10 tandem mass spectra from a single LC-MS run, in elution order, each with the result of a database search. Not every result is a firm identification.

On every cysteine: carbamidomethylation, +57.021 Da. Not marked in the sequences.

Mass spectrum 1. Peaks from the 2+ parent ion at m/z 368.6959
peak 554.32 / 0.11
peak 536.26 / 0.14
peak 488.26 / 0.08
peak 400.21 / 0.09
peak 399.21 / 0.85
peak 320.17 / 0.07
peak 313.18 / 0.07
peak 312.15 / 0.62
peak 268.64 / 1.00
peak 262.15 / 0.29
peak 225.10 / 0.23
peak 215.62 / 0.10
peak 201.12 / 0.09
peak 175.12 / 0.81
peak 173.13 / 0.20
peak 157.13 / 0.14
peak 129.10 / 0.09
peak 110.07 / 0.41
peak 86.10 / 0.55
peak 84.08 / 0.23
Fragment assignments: none made
Possible sequences: no reliable match
Observed mass: 735.377 Da

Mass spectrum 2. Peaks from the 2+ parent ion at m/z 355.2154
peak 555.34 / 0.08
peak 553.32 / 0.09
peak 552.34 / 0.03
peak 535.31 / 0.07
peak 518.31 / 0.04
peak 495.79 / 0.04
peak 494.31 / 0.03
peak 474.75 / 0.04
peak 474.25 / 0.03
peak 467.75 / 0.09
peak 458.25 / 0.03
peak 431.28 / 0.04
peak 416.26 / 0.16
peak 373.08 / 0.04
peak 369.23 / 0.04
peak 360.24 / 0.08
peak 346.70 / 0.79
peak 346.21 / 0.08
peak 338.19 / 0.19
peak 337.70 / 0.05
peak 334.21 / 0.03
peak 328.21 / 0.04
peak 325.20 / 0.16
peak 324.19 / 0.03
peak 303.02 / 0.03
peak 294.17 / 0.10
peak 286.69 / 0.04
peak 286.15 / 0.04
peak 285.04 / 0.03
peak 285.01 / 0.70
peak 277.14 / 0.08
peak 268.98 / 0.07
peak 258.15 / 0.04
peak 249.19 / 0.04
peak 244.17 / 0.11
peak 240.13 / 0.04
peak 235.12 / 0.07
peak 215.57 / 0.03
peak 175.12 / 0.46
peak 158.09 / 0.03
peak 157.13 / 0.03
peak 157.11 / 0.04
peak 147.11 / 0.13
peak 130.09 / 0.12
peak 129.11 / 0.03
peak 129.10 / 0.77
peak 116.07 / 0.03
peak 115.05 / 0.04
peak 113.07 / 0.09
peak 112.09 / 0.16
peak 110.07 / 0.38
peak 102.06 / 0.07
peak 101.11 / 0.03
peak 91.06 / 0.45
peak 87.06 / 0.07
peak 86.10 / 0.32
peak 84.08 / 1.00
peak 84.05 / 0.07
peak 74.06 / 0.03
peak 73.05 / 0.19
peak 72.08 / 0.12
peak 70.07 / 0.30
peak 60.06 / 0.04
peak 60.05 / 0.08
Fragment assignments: none made
Possible sequences: unassigned
Observed mass: 708.416 Da

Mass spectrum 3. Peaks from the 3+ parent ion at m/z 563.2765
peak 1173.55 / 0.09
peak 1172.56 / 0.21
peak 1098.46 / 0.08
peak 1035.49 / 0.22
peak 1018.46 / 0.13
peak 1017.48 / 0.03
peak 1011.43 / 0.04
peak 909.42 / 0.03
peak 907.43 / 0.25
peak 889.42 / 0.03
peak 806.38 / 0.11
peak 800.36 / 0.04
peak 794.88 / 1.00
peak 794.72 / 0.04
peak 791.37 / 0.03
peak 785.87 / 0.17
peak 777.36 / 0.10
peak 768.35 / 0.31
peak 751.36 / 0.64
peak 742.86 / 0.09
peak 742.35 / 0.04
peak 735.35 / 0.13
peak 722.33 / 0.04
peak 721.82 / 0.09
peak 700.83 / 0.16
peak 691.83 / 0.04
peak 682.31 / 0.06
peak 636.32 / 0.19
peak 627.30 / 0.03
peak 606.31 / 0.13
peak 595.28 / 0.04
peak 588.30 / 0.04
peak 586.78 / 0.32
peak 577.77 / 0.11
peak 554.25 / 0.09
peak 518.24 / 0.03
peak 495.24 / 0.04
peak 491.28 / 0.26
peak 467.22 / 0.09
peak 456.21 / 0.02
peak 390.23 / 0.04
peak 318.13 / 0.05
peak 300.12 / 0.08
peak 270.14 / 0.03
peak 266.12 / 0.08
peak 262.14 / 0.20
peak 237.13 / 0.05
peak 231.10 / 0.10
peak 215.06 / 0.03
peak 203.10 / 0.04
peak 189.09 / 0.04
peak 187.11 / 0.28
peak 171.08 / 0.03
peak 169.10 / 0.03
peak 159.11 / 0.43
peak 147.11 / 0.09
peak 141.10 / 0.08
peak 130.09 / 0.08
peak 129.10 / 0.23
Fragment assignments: none made
Possible sequences: not identified
Observed mass: 1686.808 Da

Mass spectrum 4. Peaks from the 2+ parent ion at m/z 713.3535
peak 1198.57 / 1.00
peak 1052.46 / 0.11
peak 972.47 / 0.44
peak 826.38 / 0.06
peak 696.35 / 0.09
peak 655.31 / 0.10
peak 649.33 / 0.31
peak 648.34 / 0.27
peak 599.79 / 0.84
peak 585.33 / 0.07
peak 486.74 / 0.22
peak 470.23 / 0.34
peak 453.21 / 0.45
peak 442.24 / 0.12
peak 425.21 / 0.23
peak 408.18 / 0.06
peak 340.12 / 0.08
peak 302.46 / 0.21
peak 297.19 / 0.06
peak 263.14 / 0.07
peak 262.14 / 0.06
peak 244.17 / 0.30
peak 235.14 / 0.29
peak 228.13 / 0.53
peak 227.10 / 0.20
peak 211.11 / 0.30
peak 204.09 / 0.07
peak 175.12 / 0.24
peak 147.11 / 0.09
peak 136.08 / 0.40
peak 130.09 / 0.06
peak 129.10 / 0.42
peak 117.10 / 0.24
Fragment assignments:
ion	m/z
y1-H2O+	129.10
y1-NH3+	130.09
y1+	147.11
b2-NH3+	211.11
int. PE	227.10
b2+	228.13
y2+	262.14
a3+	297.19
y8++	486.74
y10++	599.79
y11-NH3++	655.31
y8+	972.47
y10+	1198.57
Possible sequences:
1. VQPEPVDRNEDK | 0.80
2. something unlisted | 0.20
Observed mass: 1424.692 Da

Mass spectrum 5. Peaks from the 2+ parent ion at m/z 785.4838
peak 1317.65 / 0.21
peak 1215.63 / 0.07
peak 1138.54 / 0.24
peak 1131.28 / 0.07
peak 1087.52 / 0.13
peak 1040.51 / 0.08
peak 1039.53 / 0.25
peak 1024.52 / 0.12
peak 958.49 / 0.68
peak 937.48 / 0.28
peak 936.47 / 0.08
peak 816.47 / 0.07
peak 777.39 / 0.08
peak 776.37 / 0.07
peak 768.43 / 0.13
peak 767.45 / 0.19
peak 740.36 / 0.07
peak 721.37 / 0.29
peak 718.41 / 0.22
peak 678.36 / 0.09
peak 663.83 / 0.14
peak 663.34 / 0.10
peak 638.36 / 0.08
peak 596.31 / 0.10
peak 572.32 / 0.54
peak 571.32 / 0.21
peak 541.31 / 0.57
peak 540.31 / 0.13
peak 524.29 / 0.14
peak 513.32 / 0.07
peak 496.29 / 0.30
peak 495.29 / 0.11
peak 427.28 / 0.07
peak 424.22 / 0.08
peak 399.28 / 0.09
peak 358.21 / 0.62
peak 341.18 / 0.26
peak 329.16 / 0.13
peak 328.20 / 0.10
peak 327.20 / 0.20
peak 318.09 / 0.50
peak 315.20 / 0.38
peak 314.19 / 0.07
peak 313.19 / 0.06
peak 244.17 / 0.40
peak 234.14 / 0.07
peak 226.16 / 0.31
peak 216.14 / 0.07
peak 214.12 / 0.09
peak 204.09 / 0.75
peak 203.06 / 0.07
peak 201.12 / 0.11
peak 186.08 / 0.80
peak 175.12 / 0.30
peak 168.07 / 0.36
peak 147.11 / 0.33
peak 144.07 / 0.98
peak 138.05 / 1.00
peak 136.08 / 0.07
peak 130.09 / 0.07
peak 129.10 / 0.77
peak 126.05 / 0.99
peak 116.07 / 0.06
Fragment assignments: none made
Possible sequences: not identified
Observed mass: 1568.953 Da

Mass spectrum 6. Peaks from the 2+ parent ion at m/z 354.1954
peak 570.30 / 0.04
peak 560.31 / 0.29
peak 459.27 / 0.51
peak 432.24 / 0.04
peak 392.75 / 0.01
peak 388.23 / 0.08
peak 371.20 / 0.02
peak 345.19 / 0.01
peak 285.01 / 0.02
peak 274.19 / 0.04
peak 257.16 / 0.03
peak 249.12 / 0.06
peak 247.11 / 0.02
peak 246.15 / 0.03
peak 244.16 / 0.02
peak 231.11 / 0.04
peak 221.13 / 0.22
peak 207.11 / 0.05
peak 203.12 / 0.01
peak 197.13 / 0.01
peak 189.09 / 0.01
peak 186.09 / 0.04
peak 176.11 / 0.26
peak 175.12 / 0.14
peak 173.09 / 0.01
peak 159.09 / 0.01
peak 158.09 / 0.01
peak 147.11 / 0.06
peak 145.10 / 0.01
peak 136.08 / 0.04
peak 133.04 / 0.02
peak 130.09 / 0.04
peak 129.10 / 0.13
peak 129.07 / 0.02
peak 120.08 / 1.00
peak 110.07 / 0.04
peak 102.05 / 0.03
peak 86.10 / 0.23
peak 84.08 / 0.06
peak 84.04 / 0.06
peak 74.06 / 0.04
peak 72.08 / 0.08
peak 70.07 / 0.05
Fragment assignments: none made
Possible sequences: no peptide assigned
Observed mass: 706.376 Da

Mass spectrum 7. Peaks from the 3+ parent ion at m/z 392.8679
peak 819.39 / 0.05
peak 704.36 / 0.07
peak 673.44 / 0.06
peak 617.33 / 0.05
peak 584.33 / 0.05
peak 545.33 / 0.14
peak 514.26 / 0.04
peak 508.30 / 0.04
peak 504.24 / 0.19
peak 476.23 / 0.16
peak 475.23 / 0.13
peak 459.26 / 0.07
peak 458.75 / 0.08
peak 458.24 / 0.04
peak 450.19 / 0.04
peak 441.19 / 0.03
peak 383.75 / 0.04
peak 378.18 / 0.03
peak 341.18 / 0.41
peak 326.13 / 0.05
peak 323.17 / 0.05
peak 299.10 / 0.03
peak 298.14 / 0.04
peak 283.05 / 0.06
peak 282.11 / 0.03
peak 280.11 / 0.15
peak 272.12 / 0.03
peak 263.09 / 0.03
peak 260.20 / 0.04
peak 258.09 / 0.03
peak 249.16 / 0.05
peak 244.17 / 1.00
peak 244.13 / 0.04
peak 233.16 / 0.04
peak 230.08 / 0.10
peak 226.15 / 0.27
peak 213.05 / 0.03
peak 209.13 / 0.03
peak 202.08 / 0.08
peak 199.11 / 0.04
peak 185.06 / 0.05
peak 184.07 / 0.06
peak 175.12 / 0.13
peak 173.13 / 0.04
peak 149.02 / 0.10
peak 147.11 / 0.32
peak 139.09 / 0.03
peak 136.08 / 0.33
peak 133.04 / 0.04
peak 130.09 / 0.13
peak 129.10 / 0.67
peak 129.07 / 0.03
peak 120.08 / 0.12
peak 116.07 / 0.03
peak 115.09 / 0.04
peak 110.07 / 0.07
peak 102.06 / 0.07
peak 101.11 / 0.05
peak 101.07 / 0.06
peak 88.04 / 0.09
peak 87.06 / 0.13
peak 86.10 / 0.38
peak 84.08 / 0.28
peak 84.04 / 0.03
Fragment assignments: none made
Possible sequences: none found
Observed mass: 1175.582 Da

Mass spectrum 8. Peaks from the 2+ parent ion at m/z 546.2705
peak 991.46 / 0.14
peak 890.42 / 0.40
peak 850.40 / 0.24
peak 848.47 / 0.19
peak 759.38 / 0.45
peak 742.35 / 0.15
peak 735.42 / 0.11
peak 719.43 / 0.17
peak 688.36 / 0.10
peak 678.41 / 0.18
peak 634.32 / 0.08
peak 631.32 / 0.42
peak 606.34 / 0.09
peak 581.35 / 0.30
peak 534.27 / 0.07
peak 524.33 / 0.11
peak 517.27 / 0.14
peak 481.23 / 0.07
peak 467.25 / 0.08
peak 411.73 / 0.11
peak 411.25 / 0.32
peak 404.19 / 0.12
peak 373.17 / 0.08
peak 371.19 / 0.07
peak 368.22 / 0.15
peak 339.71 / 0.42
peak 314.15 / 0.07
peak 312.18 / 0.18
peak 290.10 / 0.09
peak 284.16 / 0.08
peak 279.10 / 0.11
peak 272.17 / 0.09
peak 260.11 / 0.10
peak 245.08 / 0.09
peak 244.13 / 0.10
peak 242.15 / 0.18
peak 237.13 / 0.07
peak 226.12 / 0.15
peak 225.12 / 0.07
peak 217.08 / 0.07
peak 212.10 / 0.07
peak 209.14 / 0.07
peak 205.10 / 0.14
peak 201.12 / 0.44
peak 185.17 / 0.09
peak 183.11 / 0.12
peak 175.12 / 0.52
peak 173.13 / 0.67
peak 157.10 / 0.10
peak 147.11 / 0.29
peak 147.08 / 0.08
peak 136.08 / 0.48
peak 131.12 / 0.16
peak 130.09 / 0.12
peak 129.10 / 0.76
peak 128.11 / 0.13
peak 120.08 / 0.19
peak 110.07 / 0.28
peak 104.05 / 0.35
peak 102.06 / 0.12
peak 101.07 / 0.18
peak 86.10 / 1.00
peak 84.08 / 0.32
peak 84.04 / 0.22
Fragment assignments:
ion	m/z
imm. Q-NH3	84.04
imm. L/I	86.10
imm. Q	101.07
imm. M	104.05
a2+	173.13
y1+	175.12
b2-H2O+	183.11
b2+	201.12
b3-H2O+	314.15
y6-H2O++	371.19
y3+	404.19
y4+	517.27
y5+	631.32
y6-NH3+	742.35
y6+	759.38
y7+	890.42
y8+	991.46
Possible sequences:
1. VTMQNLNDR with an M+1 precursor | 0.90
Elemental formula: C43H75N15O16S; Calculated monoisotopic mass: 1089.5237 Da; Observed mass: 1090.526 Da (M+1 peak); Order not shown by the fragments: N7-D8

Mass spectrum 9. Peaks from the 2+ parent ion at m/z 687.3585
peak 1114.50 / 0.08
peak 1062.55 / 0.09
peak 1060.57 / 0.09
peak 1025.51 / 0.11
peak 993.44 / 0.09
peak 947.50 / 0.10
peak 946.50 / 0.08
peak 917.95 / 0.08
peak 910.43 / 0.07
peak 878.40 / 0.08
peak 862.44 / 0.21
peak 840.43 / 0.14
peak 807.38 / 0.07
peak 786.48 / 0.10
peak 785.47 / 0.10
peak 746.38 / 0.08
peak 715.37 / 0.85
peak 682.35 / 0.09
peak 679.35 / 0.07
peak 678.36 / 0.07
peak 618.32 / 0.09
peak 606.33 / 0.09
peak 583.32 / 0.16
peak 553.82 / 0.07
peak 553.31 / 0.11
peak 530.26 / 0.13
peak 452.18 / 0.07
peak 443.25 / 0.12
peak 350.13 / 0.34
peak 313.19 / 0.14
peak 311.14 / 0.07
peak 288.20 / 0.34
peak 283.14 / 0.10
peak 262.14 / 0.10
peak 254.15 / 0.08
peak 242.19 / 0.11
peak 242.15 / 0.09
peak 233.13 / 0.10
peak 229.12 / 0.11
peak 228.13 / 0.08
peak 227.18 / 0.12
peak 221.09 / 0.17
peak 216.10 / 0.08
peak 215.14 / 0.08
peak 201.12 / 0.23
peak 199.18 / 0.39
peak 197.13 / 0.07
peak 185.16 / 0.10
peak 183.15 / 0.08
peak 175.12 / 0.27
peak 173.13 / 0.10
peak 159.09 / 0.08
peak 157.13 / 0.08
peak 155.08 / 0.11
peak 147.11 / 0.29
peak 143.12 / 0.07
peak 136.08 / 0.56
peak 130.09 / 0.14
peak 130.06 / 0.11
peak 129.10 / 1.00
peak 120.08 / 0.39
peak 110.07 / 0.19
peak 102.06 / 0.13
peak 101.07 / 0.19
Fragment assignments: none made
Possible sequences: no reliable match
Observed mass: 1372.702 Da
Seems to contain ions of: YGEYFPGTGDLR, 2+, precursor 687.82. Ions: y1+ 175.12, b2+ 221.09, y2+ 288.20, b3+ 350.13, y6+ 618.32, y7+ 715.37, y8+ 862.44, y9+ 1025.51

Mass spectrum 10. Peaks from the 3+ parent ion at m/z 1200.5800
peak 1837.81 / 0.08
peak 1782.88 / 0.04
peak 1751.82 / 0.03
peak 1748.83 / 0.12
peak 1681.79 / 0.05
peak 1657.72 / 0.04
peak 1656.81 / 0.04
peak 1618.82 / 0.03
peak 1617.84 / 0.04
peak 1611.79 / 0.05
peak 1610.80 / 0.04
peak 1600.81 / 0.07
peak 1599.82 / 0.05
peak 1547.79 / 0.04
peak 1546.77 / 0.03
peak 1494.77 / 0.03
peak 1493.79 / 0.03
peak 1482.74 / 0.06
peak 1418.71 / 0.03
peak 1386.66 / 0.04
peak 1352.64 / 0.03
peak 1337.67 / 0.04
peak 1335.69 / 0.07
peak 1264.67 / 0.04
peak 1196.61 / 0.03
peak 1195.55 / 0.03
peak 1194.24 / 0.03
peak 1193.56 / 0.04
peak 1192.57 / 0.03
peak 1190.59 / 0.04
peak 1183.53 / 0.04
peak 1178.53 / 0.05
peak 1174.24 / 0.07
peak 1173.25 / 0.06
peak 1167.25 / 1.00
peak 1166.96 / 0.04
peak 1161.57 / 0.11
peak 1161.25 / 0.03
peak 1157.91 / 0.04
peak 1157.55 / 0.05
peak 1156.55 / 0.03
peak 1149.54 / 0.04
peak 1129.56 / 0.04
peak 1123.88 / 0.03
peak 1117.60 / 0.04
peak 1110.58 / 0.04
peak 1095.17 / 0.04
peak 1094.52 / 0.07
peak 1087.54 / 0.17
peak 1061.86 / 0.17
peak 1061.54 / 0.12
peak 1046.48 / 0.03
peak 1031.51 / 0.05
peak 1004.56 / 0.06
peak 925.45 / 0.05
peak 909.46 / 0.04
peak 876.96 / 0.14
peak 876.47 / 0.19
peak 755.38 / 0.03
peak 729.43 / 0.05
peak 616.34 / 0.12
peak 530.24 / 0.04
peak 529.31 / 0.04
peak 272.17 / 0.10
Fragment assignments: none made
Possible sequences: no confident match
Observed mass: 3598.718 Da

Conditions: Species of origin: Nasonia vitripennis. Digestion protease: trypsin. The instrument was Q Exactive HF.